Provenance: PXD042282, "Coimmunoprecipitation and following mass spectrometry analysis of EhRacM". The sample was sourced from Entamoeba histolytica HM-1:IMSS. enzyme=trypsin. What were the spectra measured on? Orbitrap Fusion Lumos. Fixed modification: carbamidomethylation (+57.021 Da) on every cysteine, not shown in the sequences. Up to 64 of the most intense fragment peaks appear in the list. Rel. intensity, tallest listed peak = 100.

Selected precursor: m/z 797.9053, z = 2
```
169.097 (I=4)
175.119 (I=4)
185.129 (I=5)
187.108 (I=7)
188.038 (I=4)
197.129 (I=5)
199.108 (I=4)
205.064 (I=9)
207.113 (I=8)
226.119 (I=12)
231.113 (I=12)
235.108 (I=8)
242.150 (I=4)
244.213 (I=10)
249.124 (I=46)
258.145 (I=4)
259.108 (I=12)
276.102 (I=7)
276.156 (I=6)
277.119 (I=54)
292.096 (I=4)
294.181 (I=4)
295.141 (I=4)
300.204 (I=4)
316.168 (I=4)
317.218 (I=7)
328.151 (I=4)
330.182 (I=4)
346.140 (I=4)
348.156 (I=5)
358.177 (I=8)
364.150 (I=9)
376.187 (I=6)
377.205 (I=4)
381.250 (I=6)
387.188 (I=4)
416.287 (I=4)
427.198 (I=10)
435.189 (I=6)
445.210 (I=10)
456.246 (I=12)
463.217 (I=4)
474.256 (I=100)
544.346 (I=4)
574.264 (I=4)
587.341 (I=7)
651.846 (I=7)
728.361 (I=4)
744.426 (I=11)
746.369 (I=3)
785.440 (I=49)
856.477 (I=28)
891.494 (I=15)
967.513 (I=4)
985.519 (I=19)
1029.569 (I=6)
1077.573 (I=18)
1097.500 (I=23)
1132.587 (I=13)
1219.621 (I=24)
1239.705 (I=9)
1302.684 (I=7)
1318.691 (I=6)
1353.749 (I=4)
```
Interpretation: EFVSFEAPTIPTEK
Confidence: secure, 99%
Share of listed intensity explained: 67% | Bond coverage: 10 of 13 | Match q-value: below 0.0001 | Precursor neutral mass: 1593.796 Da | Order not shown by the fragments: E1-F2, P8-T9, E13-K14
Fragment assignments: int. AP (169.097), int. VS (187.108), int. PT (199.108), int. SF-CO (207.113), int. SF (235.108), a2 (249.124), y2-H2O (258.145), b2-H2O (259.108), y2 (276.156), b2 (277.119), int. PTE (328.151), int. SFE-H2O (346.140), int. FEA (348.156), b3-H2O (358.177), int. SFE (364.150), b3 (376.187), y3 (377.205), int. SFEA (435.189), b4-H2O (445.210), y4-H2O (456.246), b4 (463.217), y4 (474.256), y5 (587.341), y7 (785.440), y8 (856.477), y9-H2O (967.513), y9 (985.519), y10 (1132.587), y11 (1219.621), y12 (1318.691)